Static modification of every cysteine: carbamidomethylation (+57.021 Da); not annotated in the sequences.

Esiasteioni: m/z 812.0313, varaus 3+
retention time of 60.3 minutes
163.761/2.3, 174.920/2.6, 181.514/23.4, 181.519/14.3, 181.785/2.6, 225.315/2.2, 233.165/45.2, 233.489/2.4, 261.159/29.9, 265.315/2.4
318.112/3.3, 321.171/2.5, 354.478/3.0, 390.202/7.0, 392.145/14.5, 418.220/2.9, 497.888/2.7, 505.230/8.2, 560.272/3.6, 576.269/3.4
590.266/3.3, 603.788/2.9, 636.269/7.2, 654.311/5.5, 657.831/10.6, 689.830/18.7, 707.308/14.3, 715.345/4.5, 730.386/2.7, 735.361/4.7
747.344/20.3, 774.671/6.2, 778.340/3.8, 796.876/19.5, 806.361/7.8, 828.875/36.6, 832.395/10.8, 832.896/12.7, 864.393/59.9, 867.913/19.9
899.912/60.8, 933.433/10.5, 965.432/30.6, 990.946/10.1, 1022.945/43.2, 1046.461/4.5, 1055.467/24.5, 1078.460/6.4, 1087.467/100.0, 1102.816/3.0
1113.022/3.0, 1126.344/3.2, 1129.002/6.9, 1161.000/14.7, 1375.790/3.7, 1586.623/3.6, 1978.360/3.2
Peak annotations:
418.22	y3 +WGR
735.36	y6 +M(+15.99)AV
603.79	y10^2
654.31	y11^2 +T
689.83	y12^2 +A
747.34	y13^2 +D
828.88	y14^2 +Y
864.39	y15^2 +A
899.91	y16^2 +A
965.43	y17^2 +M
1022.95	y18^2 +D
1087.47	y19^2 +E
1161.00	y20^2 +F
261.16	b2 +LF
390.20	b3 +E
505.23	b4 +D
636.27	b5 +M
707.31	b6 +A
778.34	b7 +A
657.83	y12-CH4SO^2
715.35	y13-CH4SO^2
796.88	y14-CH4SO^2
832.40	y15-CH4SO^2
867.91	y16-CH4SO^2
933.43	y17-CH4SO^2
990.95	y18-CH4SO^2
1055.47	y19-CH4SO^2
1078.46	y19-H2O^2
1129.00	y20-CH4SO^2
233.17	a2
806.36	prec-NH3^3
318.11	int. DMA
392.15	int. FED
832.90	y15-CH4SO^2+i
Likeliest peptide: LFEDMAAYDATAERDM(+15.99)AVWGR
Confidence in the match: 0.99
Alternative assignments: none in contention
Modifications: oxidation on M16
Formula: C105H156N28O35S2
Precursor error: -0.4 ppm
Backbone bonds with an ion: 13 of 20
Organism: Chlamydomonas reinhardtii

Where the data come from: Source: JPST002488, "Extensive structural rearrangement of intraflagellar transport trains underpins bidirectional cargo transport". The sample derives from Chlamydomonas reinhardtii. Sample conditions: strain: CC-4422 (dhc1b-3, mt+); genotype: dhc1b-3 temperature-sensitive dynein-2 heavy chain mutant; material: cilia; treatment: 34 °C for 10 hours, in situ DSSO cross-linking; medium: Tris-acetate-phosphate (TAP); extract: DSSO cross-linked peptides, size exclusion chromatography fraction; fraction: SEC C4. The proteins underwent trypsin digestion. Which instrument? Orbitrap Eclipse.